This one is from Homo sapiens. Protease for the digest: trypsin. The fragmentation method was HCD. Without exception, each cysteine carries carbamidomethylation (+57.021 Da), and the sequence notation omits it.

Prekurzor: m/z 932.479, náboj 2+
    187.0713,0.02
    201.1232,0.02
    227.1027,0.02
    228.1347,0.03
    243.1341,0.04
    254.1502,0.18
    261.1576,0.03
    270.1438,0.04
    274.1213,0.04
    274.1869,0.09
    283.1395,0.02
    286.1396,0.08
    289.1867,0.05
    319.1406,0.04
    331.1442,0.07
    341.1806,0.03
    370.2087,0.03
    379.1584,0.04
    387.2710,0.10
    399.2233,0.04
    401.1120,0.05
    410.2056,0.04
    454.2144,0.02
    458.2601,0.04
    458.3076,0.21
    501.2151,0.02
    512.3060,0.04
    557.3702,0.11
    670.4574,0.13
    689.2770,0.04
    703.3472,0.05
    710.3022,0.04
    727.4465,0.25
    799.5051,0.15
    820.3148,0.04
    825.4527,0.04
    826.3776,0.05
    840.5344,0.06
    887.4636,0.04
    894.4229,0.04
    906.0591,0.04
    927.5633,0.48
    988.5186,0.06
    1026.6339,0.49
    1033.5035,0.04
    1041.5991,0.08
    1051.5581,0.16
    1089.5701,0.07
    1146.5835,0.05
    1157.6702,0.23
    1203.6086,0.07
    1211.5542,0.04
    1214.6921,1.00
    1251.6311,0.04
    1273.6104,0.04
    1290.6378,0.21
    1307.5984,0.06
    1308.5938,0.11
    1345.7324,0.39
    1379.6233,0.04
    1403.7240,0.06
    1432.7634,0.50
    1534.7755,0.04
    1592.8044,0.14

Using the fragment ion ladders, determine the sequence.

The uncharged mass of the precursor at m/z 932.479 (2+) is 1862.943 Da.

y series, read from the C-terminus, starting from water plus a proton (19.018):
y2 274.1869: +255.1691 = a gap (could be R + V, in either order)
y3 387.2710: +113.0841 = L/I
y4 458.3076: +71.0366 = A
y5 557.3702: +99.0626 = V
y6 670.4574: +113.0872 = L/I
y7 799.5051: +129.0477 = a gap consistent with E
y8 927.5633: +128.0582 = Q
y9 1026.6339: +99.0706 = V
y10 1157.6702: +131.0363 = M
y11 1214.6921: +57.0219 = G
y12 1345.7324: +131.0403 = M
y13 1432.7634: +87.0310 = S
y14 1592.8044: +160.0410 = C(+57.02)
From: last y ion; to: whole peptide (MH+); difference: 271.15 = a gap (could be D + R, in either order)

That gives [gap 271.15]CSMGMVQ[gap 129.0477]LVAL[gap 255.1691]; these steps do not settle the rest. Read L as L or I.

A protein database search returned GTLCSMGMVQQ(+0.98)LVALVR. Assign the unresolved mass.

GTL accounts for the 271.15 gap (calc. 271.153).
Q(+0.98) accounts for the 129.0477 gap (calc. 129.043).
VR accounts for the 255.1691 gap (calc. 255.170).
The peptide's calculated mass is 1862.942 Da.

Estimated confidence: confident, 98%
Matched peaks:
internal-VQ 228.1347
internal-Q(+0.98)L 243.1341
b3-H2O 254.1502
internal-LC 274.1213
y2 274.1869
y3 387.2710
y4 458.3076
b5-H2O 501.2151
y5 557.3702
y6 670.4574
b7-H2O 689.2770
y7 799.5051
b8-H2O 820.3148
y8 927.5633
y9 1026.6339
y10 1157.6702
y11 1214.6921
y12 1345.7324
y13 1432.7634
y14 1592.8044